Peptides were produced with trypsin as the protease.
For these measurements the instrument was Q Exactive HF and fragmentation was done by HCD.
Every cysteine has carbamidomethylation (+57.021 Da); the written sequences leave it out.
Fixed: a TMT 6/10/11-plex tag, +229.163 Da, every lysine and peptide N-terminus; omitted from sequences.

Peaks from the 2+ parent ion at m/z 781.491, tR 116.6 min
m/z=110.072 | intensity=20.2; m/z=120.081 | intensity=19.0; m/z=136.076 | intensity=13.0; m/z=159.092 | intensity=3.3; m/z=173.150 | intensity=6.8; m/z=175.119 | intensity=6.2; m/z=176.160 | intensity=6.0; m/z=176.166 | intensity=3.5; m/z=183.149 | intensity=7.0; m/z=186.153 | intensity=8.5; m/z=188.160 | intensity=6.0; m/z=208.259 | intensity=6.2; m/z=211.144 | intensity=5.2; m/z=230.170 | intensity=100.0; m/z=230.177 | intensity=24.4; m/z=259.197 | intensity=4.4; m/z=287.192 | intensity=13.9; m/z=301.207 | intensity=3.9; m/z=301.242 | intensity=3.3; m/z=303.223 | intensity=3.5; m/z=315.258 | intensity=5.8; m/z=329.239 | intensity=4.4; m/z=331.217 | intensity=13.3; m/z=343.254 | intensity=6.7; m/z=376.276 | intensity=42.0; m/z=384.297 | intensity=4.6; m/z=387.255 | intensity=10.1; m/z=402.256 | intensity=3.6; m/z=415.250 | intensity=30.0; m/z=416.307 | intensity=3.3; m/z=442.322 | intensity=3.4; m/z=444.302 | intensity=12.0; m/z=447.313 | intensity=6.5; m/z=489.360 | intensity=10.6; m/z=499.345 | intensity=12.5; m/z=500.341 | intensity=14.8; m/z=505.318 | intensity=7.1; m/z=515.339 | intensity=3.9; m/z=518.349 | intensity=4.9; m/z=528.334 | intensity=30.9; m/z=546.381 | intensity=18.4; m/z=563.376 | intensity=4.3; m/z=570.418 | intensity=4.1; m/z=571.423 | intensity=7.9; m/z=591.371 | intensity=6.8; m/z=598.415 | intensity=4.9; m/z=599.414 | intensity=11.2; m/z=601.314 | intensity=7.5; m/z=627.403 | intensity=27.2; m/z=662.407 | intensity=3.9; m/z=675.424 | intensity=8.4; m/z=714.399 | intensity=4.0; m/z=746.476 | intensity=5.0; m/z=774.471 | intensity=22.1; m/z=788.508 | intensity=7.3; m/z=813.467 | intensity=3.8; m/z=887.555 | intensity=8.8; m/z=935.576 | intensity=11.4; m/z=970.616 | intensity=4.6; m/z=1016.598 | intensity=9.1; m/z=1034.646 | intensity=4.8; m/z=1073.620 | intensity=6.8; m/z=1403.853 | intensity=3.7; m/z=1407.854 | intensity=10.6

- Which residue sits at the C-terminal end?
  Lysine (K).

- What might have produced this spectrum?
  GQLVFLEGLK 99%

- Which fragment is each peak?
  {"120.08": "Imm-F", "230.17": "cleaved tag", "259.20": "a1", "287.19": "b1", "376.28": "y1", "387.26": "a2", "415.25": "b2", "489.36": "y2", "500.34": "a3", "528.33": "b3", "546.38": "y3", "627.40": "b4", "675.42": "y4", "746.48": "a5", "774.47": "b5", "788.51": "y5", "887.56": "b6", "935.58": "y6", "1016.60": "b7", "1034.65": "y7", "1073.62": "b8"}